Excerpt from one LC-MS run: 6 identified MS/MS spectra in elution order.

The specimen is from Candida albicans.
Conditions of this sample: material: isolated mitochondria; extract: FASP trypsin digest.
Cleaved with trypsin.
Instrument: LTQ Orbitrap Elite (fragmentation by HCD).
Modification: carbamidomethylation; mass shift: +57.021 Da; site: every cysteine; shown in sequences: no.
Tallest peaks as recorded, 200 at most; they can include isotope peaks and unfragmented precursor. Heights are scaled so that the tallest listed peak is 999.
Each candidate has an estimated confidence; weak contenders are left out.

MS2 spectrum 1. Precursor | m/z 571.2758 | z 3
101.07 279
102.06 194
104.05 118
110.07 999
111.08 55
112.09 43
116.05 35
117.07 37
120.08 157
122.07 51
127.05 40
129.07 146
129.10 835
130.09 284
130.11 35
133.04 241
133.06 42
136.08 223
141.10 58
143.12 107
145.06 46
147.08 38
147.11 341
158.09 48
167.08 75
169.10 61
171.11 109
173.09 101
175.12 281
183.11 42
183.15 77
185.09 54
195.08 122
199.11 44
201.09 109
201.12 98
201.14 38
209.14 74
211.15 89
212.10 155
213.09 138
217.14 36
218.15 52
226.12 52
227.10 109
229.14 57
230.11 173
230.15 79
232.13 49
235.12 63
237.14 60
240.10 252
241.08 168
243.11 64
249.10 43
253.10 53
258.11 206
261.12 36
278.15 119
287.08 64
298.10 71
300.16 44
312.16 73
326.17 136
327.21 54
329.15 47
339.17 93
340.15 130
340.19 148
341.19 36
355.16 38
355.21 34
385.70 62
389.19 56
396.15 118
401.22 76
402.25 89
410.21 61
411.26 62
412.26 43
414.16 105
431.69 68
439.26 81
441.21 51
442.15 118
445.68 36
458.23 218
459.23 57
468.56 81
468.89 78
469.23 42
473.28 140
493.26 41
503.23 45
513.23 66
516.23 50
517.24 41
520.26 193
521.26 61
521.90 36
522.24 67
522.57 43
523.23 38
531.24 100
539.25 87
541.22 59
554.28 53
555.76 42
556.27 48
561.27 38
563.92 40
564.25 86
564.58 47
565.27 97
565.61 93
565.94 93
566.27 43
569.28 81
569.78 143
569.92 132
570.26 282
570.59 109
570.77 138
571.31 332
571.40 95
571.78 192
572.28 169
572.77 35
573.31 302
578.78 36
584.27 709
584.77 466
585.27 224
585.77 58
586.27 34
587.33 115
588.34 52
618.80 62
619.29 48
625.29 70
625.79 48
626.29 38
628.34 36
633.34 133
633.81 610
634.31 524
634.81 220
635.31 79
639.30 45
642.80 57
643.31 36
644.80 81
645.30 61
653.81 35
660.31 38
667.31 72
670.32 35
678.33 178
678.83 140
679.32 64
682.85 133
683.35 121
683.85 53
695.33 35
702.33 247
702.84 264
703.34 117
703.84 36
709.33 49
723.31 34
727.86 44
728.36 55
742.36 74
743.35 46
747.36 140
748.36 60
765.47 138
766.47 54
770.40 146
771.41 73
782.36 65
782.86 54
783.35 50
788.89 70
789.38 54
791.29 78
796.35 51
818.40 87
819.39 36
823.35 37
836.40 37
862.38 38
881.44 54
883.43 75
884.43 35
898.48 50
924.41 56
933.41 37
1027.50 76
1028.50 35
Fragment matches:
147.11  y1
278.15  y2
520.26  y4
633.34  y5
770.40  y6
385.70  y6++
1027.50  y8
642.80  y10++
678.33  y11++
727.86  y12++
258.11  b2
653.81  b11++
129.10  y1-H2O
130.09  y1-NH3
389.19  y3-NH3
503.23  y4-NH3
881.44  y7-NH3
569.28  y9-H2O++
633.81  y10-H2O++
240.10  b2-H2O
241.08  b2-NH3
339.17  b3-H2O
340.15  b3-NH3
410.21  b4-H2O
539.25  b5-H2O
667.31  b6-H2O
796.35  b7-H2O
924.41  b8-H2O
531.24  b9-H2O++
644.80  b11-H2O++
101.07  a1
230.11  a2
565.27  precursor-H2O+++
300.16  int. EVA
329.15  int. AEQ
493.26  int. QHIN
523.23  int. QEQH
102.06  imm(E)
104.05  imm(M)
110.07  imm(H)
111.08  imm(H) isotope
130.11  y1-H2O isotope
521.26  y4 isotope
565.61  precursor-H2O+++ isotope
565.94  precursor-H2O+++ 2nd isotope
566.27  precursor-H2O+++ 3rd isotope
634.31  y10-H2O++ isotope
634.81  y10-H2O++ 2nd isotope
635.31  y10-H2O++ 3rd isotope
643.31  y10++ isotope
645.30  b11-H2O++ isotope
678.83  y11++ isotope
679.32  y11++ 2nd isotope
728.36  y12++ isotope
771.41  y6 isotope
1028.50  y8 isotope
Putative peptide: QEVAEQEQHINQMK
Probability: 99%
Modified residues: none; From protein: Tubulin-specific chaperone A (CAALFM_CR04650WA, A0A1D8PST9); Taxon: Candida albicans

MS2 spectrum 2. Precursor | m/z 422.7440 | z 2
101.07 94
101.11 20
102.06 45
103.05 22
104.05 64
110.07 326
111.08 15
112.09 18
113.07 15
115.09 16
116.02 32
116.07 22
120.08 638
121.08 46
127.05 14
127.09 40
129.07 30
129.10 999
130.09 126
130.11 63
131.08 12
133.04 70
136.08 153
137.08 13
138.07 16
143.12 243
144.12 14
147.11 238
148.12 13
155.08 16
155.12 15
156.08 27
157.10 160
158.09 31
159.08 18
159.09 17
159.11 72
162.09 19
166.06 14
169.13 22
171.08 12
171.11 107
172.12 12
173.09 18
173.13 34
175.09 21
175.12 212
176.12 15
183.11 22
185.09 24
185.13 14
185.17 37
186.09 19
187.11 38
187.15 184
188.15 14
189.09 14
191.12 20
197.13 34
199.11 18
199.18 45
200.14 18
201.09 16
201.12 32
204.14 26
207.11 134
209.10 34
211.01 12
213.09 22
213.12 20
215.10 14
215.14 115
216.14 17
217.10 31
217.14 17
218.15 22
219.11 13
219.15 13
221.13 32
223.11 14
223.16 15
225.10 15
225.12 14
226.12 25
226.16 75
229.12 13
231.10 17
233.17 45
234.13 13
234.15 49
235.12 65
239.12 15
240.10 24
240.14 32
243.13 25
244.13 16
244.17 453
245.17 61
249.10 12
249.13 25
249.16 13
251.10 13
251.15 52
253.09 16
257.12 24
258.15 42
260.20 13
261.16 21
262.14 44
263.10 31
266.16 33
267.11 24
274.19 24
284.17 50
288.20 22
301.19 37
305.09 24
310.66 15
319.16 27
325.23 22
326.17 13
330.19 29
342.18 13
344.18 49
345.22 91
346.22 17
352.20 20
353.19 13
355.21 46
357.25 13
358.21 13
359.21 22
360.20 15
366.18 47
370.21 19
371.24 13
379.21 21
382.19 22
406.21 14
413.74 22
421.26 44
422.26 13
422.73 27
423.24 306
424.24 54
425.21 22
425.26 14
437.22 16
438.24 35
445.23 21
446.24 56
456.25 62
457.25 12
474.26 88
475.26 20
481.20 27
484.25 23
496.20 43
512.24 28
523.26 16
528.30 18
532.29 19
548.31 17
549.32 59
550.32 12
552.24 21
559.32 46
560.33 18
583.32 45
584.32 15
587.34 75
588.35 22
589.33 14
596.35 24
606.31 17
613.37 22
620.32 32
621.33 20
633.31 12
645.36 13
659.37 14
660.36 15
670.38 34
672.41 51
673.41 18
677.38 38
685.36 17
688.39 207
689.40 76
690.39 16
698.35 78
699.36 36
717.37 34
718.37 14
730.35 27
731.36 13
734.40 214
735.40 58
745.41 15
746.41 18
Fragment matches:
147.11  y1
244.17  y2
345.22  y3
474.26  y4
587.34  y5
688.39  y6
157.10  b2
258.15  b3
130.09  y1-NH3
226.16  y2-H2O
456.25  y4-H2O
229.12  y4-NH3++
670.38  y6-H2O
240.14  b3-H2O
129.10  a2
413.74  precursor-H2O++
326.17  int. TLE-H2O
344.18  int. TLE
445.23  int. TLET
101.11  imm(K)
102.06  imm(E)
130.11  a2 isotope
148.12  y1 isotope
245.17  y2 isotope
346.22  y3 isotope
457.25  y4-H2O isotope
475.26  y4 isotope
588.35  y5 isotope
689.40  y6 isotope
Putative peptide: GVTLETPK
Probability: 99%
Modified residues: none; From protein: Uncharacterized protein (EMF1, A0A1D8PQ33); Taxon: Candida albicans

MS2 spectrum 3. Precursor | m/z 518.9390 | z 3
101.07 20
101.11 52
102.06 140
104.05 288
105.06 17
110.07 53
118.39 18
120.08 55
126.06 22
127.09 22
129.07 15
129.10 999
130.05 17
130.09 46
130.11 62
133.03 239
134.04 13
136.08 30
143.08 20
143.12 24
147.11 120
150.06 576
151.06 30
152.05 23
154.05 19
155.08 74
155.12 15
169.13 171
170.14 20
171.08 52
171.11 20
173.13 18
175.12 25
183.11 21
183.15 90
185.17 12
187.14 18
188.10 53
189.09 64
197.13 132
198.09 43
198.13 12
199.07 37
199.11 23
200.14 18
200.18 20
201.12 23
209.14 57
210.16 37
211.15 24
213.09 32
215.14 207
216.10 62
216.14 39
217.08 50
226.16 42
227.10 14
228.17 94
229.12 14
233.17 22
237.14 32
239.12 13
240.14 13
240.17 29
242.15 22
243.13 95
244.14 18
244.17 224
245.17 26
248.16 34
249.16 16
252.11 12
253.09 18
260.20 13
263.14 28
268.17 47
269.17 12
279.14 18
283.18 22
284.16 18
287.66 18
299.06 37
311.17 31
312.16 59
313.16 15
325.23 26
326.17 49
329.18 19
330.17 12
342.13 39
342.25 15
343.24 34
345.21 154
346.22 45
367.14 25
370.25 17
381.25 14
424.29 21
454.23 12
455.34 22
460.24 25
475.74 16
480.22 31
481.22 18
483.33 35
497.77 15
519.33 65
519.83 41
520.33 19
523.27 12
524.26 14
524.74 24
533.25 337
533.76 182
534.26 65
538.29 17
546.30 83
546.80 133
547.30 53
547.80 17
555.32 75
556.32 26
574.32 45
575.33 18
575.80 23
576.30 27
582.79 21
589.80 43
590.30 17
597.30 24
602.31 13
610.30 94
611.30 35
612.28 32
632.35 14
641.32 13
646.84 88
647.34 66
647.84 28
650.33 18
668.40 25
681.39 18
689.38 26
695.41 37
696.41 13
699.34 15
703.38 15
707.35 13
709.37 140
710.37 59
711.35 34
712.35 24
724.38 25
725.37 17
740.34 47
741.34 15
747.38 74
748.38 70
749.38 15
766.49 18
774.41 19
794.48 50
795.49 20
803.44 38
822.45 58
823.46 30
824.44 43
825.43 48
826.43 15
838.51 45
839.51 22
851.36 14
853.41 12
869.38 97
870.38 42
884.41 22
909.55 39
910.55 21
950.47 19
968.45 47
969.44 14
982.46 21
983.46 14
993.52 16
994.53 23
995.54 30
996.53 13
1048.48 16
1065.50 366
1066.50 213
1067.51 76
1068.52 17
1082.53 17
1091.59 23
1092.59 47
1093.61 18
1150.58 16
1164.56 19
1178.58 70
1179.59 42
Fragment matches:
150.06  y1
263.14  y2
228.17  b2
325.23  b3
424.29  b4
681.39  b6
646.84  b11++
703.38  b12++
210.16  b2-H2O
211.15  b2-NH3
268.17  b5-H2O++
101.11  a1
200.18  a2
101.07  imm(Q)
102.06  imm(E)
104.05  imm(M)
105.06  imm(M) isotope
151.06  y1 isotope
647.34  b11++ isotope
647.84  b11++ 2nd isotope
Putative peptide: KVPVEQNRPEDLM
Probability: 90%
Modified residues: none; From protein: Asr2p (ASR2, A0A1D8PTU7); Taxon: Candida albicans
Likely also present: NTIVSSFNR, charge 2, m/z 519.27; its peaks: y1 175.12, b2 216.10, b3 329.18, y4 523.27, b6 602.31, y5 610.30, y6 709.37, b7 749.38, y7 822.45

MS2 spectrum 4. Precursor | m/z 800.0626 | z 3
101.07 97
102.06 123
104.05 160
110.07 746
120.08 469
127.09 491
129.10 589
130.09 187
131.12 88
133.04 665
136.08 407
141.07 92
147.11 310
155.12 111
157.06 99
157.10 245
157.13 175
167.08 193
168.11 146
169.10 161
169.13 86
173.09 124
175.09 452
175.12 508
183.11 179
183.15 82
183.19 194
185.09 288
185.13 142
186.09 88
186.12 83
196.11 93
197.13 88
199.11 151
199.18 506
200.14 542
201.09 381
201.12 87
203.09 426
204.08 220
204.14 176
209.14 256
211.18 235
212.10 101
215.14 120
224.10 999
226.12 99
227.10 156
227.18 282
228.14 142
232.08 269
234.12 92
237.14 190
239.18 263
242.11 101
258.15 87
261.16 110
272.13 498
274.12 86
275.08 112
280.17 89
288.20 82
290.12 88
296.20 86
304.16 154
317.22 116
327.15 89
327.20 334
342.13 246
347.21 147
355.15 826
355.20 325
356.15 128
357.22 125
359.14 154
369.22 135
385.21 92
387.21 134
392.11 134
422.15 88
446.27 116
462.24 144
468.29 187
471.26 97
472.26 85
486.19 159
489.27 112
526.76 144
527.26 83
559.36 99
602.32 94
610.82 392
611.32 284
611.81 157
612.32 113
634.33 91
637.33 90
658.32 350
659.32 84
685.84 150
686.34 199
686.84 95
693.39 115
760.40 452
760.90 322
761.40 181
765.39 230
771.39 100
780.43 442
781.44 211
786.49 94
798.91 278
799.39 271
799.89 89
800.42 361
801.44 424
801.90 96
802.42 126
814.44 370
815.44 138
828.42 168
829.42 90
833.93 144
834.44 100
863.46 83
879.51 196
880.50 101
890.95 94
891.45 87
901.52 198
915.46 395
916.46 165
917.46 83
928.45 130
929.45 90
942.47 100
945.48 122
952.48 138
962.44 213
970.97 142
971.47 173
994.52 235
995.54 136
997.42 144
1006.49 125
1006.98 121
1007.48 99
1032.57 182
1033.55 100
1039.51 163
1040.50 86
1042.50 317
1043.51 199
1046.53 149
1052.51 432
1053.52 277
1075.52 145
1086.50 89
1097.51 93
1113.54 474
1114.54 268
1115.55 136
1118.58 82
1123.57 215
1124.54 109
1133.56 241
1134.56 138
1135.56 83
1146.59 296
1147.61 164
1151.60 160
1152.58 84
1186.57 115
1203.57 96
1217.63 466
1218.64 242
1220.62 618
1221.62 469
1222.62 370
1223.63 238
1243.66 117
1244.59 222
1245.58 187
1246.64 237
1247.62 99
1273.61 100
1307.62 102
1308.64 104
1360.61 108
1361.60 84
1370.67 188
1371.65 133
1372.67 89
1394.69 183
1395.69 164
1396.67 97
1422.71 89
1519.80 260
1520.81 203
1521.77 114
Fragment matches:
175.12  y1
304.16  y2
658.32  y5
771.39  y6
828.42  y7
915.46  y8
1052.51  y9
526.76  y9++
1151.60  y10
1519.80  y14
760.40  y14++
833.93  y15++
890.95  y16++
970.97  y17++
1006.49  y18++
1086.50  y19++
227.18  b2
387.21  b3
272.13  y4-H2O++
962.44  y17-NH3++
1039.51  b19-NH3++
199.18  a2
258.15  int. SGL
355.20  int. SGLP
369.22  int. PSIA
392.11  int. CAC
422.15  int. CNF
468.29  int. PSIAV
101.07  imm(Q)
102.06  imm(E)
110.07  imm(H)
120.08  imm(F)
133.04  imm(C(cam))
527.26  y9++ isotope
659.32  y5 isotope
760.90  y14++ isotope
761.40  y14++ 2nd isotope
829.42  y7 isotope
834.44  y15++ isotope
891.45  y16++ isotope
916.46  y8 isotope
917.46  y8 2nd isotope
971.47  y17++ isotope
1006.98  y18++ isotope
1007.48  y18++ 2nd isotope
1053.52  y9 isotope
1520.81  y14 isotope
Putative peptide: LLCACNFPSIAVHSGLPQEER
Probability: 99%
Modified residues: only the fixed ones; From protein: ATP-dependent RNA helicase SUB2 (SUB2, A0A1D8PKZ3); Taxon: Candida albicans
Likely also present: AMSSPEDVSYEILR, charge 2, m/z 798.88; its peaks: b2 203.09, y2 288.20, b3 290.12, y5 693.39, y6 780.43, y8 994.52, y9 1123.57, y10 1220.62, y12 1394.69

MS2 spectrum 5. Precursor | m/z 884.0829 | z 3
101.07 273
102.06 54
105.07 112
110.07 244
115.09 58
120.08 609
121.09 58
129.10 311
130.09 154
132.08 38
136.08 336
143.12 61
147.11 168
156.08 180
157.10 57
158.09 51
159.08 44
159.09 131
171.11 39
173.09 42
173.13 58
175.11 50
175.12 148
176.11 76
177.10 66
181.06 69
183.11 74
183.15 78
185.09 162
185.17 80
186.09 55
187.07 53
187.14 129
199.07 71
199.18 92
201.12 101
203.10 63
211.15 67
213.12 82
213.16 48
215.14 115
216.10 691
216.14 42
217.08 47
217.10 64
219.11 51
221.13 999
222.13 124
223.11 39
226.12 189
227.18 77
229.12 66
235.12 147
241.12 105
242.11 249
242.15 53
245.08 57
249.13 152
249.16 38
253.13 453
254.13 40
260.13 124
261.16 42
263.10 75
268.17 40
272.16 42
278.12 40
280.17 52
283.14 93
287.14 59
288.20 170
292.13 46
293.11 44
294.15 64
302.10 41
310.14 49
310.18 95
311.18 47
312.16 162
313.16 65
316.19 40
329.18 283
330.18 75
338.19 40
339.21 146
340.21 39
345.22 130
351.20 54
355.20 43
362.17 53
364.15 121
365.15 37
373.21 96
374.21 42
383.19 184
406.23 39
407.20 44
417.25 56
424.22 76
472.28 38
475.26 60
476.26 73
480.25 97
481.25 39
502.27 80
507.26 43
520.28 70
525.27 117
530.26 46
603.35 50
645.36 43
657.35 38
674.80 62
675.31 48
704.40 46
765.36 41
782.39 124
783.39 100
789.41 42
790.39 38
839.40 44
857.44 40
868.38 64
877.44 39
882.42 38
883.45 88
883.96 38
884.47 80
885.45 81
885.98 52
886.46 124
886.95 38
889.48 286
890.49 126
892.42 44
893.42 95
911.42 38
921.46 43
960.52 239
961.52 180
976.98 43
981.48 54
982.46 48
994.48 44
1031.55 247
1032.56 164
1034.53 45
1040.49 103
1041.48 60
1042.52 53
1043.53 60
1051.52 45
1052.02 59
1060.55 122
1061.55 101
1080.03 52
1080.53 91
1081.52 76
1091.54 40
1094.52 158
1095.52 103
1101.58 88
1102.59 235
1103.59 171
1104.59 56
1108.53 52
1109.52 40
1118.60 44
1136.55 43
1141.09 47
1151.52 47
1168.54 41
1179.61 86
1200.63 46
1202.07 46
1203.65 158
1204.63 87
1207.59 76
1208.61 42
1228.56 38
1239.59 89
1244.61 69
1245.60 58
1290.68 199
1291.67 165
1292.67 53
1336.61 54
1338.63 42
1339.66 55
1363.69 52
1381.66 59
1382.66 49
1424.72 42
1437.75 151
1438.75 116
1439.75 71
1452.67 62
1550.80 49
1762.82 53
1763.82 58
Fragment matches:
147.11  y1
310.18  y2
424.22  y3
525.27  y4
782.39  y6
1244.61  y10
1381.66  y11
1762.82  y14
249.13  b2
364.15  b3
129.10  y1-H2O
130.09  y1-NH3
407.20  y3-NH3
507.26  y4-H2O
765.36  y6-NH3
221.13  a2
283.14  int. GPQ
287.14  int. ATN
302.10  int. DEG
339.21  int. PQI
502.27  int. PQIY
101.07  imm(Q)
102.06  imm(E)
110.07  imm(H)
120.08  imm(F)
136.08  imm(Y)
159.09  imm(W)
121.09  imm(F) isotope
222.13  a2 isotope
340.21  int. PQI isotope
365.15  b3 isotope
783.39  y6 isotope
1382.66  y11 isotope
1763.82  y14 isotope
Putative peptide: TFDEGPQIYFAHSDFIWATNYK
Probability: 99%
Modified residues: none; From protein: Phosphatidyl synthase (SRG1, A0A1D8PNE5); Taxon: Candida albicans

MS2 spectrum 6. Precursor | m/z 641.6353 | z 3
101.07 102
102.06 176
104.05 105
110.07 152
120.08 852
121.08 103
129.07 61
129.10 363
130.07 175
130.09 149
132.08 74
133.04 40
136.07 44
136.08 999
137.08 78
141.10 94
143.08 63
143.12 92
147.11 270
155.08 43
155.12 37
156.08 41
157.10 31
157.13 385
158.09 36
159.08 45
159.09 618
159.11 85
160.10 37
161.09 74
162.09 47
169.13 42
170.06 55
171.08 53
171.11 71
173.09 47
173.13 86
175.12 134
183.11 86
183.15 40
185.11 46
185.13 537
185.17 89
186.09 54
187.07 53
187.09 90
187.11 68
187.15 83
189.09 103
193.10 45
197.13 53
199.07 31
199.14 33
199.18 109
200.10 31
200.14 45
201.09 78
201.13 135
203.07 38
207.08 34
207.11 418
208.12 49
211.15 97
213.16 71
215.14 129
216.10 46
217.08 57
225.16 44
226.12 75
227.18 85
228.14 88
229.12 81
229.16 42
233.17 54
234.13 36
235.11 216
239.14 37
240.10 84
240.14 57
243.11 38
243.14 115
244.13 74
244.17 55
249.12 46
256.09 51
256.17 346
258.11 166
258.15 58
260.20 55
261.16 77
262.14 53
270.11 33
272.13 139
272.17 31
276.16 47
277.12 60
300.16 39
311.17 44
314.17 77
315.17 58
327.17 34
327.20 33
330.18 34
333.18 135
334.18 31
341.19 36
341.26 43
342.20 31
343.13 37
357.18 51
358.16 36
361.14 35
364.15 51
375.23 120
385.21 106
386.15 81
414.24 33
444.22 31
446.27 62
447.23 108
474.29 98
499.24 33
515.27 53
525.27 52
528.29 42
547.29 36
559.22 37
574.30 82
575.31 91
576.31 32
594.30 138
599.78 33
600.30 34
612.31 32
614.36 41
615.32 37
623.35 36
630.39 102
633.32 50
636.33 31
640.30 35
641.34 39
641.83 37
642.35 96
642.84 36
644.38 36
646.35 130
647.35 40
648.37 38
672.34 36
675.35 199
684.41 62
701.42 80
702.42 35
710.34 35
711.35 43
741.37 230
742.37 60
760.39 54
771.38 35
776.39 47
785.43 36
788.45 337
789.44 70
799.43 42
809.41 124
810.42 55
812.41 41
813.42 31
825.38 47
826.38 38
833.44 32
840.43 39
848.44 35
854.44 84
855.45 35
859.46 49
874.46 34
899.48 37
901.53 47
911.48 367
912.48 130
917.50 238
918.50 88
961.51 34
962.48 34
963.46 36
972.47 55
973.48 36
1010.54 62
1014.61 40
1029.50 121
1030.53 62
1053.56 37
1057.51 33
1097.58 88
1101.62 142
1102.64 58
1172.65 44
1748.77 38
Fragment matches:
147.11  y1
262.14  y2
333.18  y3
446.27  y4
575.31  y5
646.35  y6
809.41  y7
972.47  y8
1029.50  y9
235.11  b2
129.10  y1-H2O
130.09  y1-NH3
244.13  y2-H2O
315.17  y3-H2O
599.78  y10-NH3++
207.11  a2
300.16  int. IAD
314.17  int. AEI
361.14  int. SDTG
364.15  int. YAE
385.21  int. AEIA
102.06  imm(E)
120.08  imm(F)
136.08  imm(Y)
159.09  imm(W)
121.08  imm(F) isotope
137.08  imm(Y) isotope
160.10  imm(W) isotope
208.12  a2 isotope
576.31  y5 isotope
647.35  y6 isotope
810.42  y7 isotope
973.48  y8 isotope
Putative peptide: SFSDTGIWGYYAEIADK
Probability: 99%
Modified residues: none; From protein: Cytochrome b-c1 complex reductase subunit, mitochondrial (COR1, A0A1D8PP59); Taxon: Candida albicans